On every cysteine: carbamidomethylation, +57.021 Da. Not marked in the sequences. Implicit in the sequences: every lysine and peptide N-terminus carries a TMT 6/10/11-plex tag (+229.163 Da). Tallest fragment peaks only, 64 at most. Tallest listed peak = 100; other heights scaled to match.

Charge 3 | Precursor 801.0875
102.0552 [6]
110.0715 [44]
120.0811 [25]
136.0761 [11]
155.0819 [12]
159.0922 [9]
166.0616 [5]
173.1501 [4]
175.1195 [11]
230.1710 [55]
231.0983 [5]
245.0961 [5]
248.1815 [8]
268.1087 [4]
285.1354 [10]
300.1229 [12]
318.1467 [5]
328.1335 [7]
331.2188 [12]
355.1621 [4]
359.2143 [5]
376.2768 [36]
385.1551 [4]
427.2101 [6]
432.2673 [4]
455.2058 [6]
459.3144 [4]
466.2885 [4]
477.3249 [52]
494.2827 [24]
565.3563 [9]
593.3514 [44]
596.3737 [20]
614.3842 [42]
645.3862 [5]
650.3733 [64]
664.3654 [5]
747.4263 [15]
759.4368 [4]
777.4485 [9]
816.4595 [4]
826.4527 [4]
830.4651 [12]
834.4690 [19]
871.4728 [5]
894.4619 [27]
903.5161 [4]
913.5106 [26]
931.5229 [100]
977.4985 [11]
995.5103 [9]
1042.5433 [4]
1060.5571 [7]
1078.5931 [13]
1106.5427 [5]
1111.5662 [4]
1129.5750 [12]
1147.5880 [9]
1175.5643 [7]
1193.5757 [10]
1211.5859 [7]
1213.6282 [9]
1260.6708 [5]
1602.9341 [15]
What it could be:
1. LQFHDVAGDIFHQQCK: 50%
2. EDWNGHLQPWIPRPDRR: 5%
3. something unlisted: 45%
The fragments do not clearly separate these candidates.
Peak identities for the leading candidate: tag ion at 230.1710; imm(H) at 110.0715; y1 at 376.2768; imm(F) at 120.0811; y3 at 664.3654

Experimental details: Derived from Homo sapiens. Experimental condition: strain: iPSC line with NKX2-1 GFP and SFTPC tdTomato reporters; material: iPSC-derived alveolar epithelial type 2 cells; genotype: doxycycline-inducible KRAS G12D in AAVS1; extract: whole proteome; tmt mix: doxycycline vs vehicle. The digestion used trypsin. Data were collected on Q Exactive HF-X. Fragments with a clear isotope pattern were recalculated as singly charged ions.